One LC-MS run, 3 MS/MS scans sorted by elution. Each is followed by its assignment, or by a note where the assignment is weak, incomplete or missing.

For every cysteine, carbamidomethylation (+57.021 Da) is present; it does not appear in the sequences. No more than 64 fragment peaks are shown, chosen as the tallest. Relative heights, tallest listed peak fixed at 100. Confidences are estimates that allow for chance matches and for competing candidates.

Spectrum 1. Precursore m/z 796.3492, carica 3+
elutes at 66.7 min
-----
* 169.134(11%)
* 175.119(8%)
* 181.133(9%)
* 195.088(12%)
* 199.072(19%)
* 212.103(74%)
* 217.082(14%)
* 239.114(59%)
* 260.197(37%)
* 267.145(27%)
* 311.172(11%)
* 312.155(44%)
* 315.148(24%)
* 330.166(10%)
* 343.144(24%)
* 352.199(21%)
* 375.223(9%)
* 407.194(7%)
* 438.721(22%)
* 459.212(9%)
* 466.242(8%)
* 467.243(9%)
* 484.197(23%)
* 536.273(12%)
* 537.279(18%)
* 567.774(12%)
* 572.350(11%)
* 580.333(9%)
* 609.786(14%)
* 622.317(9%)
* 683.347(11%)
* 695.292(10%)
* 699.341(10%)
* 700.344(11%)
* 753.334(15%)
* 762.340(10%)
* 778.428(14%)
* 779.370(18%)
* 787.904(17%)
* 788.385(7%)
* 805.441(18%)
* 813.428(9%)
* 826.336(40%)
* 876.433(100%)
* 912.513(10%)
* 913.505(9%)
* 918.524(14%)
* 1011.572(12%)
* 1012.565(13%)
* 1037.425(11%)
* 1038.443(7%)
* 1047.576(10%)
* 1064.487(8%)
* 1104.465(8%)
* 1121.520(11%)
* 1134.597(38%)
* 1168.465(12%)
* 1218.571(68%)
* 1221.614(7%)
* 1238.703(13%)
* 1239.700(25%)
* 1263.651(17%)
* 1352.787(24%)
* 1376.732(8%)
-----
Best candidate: M(ox)HGAAPGGMPGGMPGGMPGGYQQAR isolated at M+1 (fair); or MH(ox)GAAPGGMPGGMPGGMPGGYQQAR isolated at M+1 (speculative)
The fragments leave the site open.
Precursor neutral mass: 2386.026 Da (M+1 peak)
Fragment ions (top candidate): 175.119 = y1 | 212.103 = internal PGG | 343.144 = internal PGGM | 438.721 = y8++ | 484.197 = b5 | 609.786 = y12++ | 695.292 = b8 | 762.340 = y7-NH3 | 779.370 = y7 | 826.336 = b9 | 876.433 = y8 | 1037.425 = b12 | 1064.487 = y10 | 1104.465 = b13-CH4SO | 1121.520 = y11 | 1168.465 = b13 | 1218.571 = y12

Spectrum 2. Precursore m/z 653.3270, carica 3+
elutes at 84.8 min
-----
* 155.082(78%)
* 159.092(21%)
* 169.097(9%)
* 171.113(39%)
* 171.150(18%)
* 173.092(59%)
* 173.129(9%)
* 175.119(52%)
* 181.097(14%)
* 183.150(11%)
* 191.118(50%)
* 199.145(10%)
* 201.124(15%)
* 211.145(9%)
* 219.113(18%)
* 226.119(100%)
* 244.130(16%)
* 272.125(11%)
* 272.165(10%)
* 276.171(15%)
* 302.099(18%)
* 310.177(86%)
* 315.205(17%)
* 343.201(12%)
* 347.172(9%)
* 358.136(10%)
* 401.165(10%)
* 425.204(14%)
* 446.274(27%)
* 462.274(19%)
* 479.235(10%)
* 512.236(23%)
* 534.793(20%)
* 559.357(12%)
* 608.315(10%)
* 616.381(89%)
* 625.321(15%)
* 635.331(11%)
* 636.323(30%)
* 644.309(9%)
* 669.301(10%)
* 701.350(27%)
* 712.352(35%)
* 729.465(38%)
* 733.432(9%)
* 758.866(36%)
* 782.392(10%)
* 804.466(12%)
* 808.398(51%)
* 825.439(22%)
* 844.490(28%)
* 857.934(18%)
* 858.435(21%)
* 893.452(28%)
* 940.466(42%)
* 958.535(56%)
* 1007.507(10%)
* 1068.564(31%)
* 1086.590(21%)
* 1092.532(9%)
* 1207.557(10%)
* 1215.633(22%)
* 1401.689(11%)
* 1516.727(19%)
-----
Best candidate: ATAVVN(deam)GEFKDISLSDYK (firm)
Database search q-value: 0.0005 | Precursor neutral mass: 1956.959 Da
Fragment ions: 155.082 = b2-H2O | 171.113 = internal AV | 171.150 = internal VV-CO | 173.092 = b2 | 173.129 = internal IS-CO | 199.145 = internal VV | 201.124 = internal IS | 226.119 = b3-H2O | 244.130 = b3 | 272.125 = internal VN(deam)G | 276.171 = internal FK | 302.099 = internal N(deam)GE | 310.177 = y2 | 315.205 = a4 | 343.201 = b4 | 401.165 = internal VN(deam)GE | 425.204 = y3 | 512.236 = y4 | 608.315 = y10++ | 625.321 = y5 | 701.350 = y12++ | 712.352 = y6 | 758.866 = y13++ | 808.398 = y14++ | 825.439 = y7 | 857.934 = y15++ | 858.435 = y15++ isotope | 893.452 = y16++ | 940.466 = y8 | 1068.564 = y9 | 1215.633 = y10 | 1401.689 = y12 | 1516.727 = y13

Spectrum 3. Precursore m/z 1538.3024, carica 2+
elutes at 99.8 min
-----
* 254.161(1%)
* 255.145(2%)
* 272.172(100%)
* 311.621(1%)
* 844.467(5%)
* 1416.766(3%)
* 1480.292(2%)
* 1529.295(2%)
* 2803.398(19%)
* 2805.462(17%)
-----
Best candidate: DIAVTAYSPLGSPDRPGAAPTAPQLLQDPR isolated at M+1 (tentative)
Precursor neutral mass: 3074.590 Da (M+1 peak)
Fragment ions: 254.161 = y2-H2O | 255.145 = y2-NH3 | 272.172 = y2 | 844.467 = y16++ | 1416.766 = y14-H2O | 1480.292 = y29++ | 1529.295 = precursor-NH3++ | 2803.398 = b28

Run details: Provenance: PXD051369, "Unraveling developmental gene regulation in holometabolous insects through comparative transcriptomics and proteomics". The sample analysed here came from Bombyx mori. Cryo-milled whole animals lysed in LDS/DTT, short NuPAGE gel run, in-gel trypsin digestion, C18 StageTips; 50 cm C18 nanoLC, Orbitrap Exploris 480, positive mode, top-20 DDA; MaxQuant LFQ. Proteins were proteolysed with trypsin. Run on Orbitrap Exploris 480, fragmented with HCD.